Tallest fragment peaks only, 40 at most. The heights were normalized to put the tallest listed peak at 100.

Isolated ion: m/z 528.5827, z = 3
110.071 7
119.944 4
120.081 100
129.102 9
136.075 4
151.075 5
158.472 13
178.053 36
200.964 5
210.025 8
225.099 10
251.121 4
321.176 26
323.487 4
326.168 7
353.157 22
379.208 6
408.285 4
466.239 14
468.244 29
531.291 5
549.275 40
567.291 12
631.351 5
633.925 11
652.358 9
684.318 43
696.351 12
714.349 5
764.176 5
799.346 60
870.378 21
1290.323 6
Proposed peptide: SHQLTFADSEFSSK [0.99]
Modifications: none | Theoretical neutral mass: 1582.7264 Da | Precursor mass error: -0.1 ppm | Cleavages seen: 9 of 13 | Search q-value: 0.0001 | Order taken from the database: S1-H2, S9-E10, S12-K14
What each peak is: 120.081 -> imm(F); 799.346 -> y7; 684.318 -> y6; 549.275 -> b5-18; 468.244 -> y4; 321.176 -> y3; 353.157 -> b3; 870.378 -> y8; 466.239 -> b4; 567.291 -> b5; 696.351 -> b6-18; 225.099 -> b2; 129.102 -> y1-18; 110.071 -> imm(H); 379.208 -> int HQL; 714.349 -> b6

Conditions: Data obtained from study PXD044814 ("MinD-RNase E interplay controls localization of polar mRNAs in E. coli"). Sample from Escherichia coli. Conditions of this sample: strain: chi1488 (minicell-producing); material: minicells (cell poles); extract: anti-GFP pull-down of MS2-GFP-bound RNA, on-bead tryptic digest. Cleaved with trypsin. The instrument was Q Exactive Plus. The software merged each recognised isotope cluster into one peak at charge 1.